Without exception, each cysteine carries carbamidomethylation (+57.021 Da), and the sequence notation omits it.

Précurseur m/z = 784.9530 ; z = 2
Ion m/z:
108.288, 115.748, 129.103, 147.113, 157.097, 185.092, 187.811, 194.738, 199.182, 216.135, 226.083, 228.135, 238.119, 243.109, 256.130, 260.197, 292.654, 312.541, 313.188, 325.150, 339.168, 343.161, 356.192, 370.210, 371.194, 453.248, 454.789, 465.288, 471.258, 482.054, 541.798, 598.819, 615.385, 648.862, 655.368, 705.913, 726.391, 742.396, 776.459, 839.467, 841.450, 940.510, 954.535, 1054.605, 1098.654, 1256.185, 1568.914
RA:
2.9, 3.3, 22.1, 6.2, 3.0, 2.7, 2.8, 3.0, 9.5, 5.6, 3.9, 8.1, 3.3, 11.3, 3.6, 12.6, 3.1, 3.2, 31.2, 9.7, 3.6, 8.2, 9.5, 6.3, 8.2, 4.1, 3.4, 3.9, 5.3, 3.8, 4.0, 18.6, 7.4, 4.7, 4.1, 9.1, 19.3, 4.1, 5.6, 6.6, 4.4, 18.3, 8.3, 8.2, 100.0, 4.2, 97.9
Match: TGPSKPSSVIQNIIK
Assignment confidence: 0.99
Chemical formula: C69H121N19O22; Precursor mass error: -1.2 ppm; Backbone bonds with an ion: 10 of 14; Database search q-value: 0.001; From protein: SprC (sprC, A1E5U3); Taxon: Flavobacterium johnsoniae
Annotated peaks:
| m/z | ion |
|---|---|
| 147.113 | y1 |
| 260.197 | y2 |
| 615.385 | y5 |
| 1098.654 | y10 |
| 705.913 | y13++ |
| 256.130 | b3 |
| 343.161 | b4 |
| 471.258 | b5 |
| 841.450 | b9 |
| 954.535 | b10 |
| 541.798 | b11++ |
| 598.819 | b12++ |
| 655.368 | b13++ |
| 129.103 | y1-H2O |
| 238.119 | b3-H2O |
| 325.150 | b4-H2O |
| 453.248 | b5-H2O |
| 228.135 | a3 |
| 1568.914 | p |
| 157.097 | internal PS-CO |
| 185.092 | internal PS |
| 216.135 | internal SK |
| 243.109 | internal QN |
| 313.188 | internal PSK |
| 356.192 | internal IQN |
| 370.210 | internal GPSK |
| 371.194 | internal PSSV |

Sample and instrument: The sample derives from Flavobacterium johnsoniae. Sample details: strain: CJ1827 (streptomycin-resistant derivative of ATCC 17061); material: cell lysate; medium: Casitone Yeast Extract (CYE); extract: anti-GFP co-immunoprecipitation after DSSO cross-linking. The digesting enzyme was trypsin. The measurements were made on Q Exactive Plus. The software merged each recognised isotope cluster into one peak at charge 1.